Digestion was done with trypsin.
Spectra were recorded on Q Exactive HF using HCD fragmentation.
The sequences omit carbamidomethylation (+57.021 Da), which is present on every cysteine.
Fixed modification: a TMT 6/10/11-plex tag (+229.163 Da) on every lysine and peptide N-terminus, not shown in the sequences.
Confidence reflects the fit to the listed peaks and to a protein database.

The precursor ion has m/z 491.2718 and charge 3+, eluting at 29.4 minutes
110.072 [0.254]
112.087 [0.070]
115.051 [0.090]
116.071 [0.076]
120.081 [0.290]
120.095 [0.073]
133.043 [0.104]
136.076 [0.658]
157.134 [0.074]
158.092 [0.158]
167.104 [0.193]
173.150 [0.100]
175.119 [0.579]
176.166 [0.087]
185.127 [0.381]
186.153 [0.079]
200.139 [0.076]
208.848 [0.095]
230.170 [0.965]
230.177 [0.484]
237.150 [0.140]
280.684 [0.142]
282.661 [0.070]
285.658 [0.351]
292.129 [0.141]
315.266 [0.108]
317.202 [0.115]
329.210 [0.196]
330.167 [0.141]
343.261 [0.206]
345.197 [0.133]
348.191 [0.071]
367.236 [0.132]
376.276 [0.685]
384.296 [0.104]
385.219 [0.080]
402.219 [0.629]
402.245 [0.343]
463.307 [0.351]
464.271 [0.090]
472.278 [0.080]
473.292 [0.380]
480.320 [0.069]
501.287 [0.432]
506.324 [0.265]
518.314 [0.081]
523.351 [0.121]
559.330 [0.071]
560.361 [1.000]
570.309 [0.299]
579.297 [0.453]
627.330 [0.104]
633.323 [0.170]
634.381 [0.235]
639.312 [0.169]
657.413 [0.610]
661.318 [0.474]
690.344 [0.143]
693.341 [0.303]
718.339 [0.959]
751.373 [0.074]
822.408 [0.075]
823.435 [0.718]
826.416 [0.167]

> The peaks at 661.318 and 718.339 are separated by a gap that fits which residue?
The gap comes to 57.021. The residue that fits is glycine (G), residue mass 57.021.

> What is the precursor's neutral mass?
1470.794 Da, from (m/z − 1.00728) × 3.

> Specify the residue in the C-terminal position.
Lysine (K).

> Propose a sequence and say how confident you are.
DGVCGPPPSK
P(correct): 99%

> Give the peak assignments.
133.043 [Imm-C(cam)]; 230.170 [intact tag]; 280.684 [y3^2]; 317.202 [a1]; 329.210 [y4^2]; 345.197 [b1]; 376.276 [y1]; 402.219 [b2]; 463.307 [y2]; 473.292 [a3]; 501.287 [b3]; 560.361 [y3]; 633.323 [a4]; 657.413 [y4]; 661.318 [b4]; 690.344 [a5]; 718.339 [b5]